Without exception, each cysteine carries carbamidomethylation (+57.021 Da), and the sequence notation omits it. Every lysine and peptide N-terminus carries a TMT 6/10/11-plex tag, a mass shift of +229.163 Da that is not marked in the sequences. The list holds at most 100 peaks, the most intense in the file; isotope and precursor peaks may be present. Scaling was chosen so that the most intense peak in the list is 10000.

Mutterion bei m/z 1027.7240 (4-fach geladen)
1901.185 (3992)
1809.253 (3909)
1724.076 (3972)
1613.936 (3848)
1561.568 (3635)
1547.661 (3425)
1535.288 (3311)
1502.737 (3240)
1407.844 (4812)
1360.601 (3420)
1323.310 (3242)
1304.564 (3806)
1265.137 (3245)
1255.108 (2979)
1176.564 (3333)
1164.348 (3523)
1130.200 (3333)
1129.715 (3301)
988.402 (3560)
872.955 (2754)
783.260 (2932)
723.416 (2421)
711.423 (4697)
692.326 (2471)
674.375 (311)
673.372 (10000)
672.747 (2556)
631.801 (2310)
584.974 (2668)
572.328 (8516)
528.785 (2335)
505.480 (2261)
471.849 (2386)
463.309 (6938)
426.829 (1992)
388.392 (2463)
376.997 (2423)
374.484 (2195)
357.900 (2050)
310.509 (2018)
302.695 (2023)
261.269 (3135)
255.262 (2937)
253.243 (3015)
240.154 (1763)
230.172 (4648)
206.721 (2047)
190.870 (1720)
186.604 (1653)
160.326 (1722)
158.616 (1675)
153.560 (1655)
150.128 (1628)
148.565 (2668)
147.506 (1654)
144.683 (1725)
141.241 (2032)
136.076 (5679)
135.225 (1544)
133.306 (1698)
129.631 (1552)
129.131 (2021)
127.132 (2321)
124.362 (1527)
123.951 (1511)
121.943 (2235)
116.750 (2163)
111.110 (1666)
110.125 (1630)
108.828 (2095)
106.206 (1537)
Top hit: NLDTPSSSESAESISCYTIDSYMEDQQETFSK 0.60 or anything else 0.40
Measured neutral mass: 4106.867 Da
Marked peaks: 127.132 reporter, 129.131 reporter, 136.076 imm(Y), 230.172 whole tag, 463.309 y2, 572.328 b3, 673.372 b4, 674.375 b4 isotope, 711.423 y4

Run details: In terms of species, the sample is from Mytilus galloprovincialis. The sample: material: oocytes; multiplexed conditions: seawater control, DMSO 1.5 M, ethylene glycol 1.5 M, each cryoprotectant with flash freezing or monitored slow freezing; fraction: 3. Protein cleavage by trypsin. Source instrument: LTQ Orbitrap Elite.